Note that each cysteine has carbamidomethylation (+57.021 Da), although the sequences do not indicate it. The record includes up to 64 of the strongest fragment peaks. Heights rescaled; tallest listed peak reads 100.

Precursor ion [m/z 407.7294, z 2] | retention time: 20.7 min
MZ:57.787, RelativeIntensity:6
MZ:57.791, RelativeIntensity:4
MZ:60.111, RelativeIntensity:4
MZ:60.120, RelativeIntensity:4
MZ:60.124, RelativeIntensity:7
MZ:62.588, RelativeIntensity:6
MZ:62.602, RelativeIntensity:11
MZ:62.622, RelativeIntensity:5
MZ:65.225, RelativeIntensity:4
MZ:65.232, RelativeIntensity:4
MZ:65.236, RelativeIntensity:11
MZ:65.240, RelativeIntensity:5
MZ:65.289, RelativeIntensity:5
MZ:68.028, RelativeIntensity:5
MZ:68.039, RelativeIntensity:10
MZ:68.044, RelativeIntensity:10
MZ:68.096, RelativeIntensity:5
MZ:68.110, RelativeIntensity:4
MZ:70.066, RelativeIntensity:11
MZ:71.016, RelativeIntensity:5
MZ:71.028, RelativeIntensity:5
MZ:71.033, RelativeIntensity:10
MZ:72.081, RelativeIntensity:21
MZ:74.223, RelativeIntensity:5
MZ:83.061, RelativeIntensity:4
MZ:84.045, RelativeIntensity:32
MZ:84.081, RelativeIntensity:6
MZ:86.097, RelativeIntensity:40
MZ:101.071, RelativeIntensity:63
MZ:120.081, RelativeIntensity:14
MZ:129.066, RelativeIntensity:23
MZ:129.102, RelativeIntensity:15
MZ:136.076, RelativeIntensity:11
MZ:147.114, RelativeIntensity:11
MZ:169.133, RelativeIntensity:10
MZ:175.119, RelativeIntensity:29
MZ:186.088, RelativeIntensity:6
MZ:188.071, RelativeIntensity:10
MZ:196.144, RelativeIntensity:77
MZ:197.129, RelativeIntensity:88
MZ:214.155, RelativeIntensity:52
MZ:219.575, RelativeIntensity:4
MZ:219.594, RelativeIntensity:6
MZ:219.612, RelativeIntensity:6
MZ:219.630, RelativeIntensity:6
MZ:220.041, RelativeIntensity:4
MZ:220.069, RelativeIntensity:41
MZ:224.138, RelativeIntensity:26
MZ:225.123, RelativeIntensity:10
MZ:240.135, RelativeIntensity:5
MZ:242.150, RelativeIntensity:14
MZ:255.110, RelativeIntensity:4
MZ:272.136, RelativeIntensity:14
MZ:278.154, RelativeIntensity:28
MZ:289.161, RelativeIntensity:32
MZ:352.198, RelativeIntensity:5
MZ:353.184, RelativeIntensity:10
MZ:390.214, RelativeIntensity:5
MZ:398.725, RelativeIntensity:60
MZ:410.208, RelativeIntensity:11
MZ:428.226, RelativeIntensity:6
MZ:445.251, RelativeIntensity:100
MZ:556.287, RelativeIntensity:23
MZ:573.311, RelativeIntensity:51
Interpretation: QIQGVNR 99%
Modifications: none | Molecular formula: C33H59N13O11 | Error: -1.8 ppm | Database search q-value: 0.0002 | Protein: Nascent polypeptide-associated complex subunit alpha (Nacalpha, Q94518) | Protein positions: 87-93 | Precursor neutral mass: 813.444 Da | Residues the ladder does not order: Q1-I2, G4-V5
Assigned peaks:
175.119 → y1
289.161 → y2
445.251 → y4
573.311 → y5
242.150 → b2
272.136 → y2-NH3
428.226 → y4-NH3
556.287 → y5-NH3
224.138 → b2-H2O
225.123 → b2-NH3
352.198 → b3-H2O
353.184 → b3-NH3
410.208 → b4-NH3
101.071 → a1
214.155 → a2
398.725 → prec-H2O^2+
186.088 → int. QG
72.081 → imm(V)
84.045 → imm(Q-NH3)
86.097 → imm(L/I)

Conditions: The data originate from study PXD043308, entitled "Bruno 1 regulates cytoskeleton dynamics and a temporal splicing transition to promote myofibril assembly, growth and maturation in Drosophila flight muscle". Organism(s): Drosophila melanogaster. Digestion was done with trypsin. Mass spectrometer Q Exactive HF, fragmentation HCD.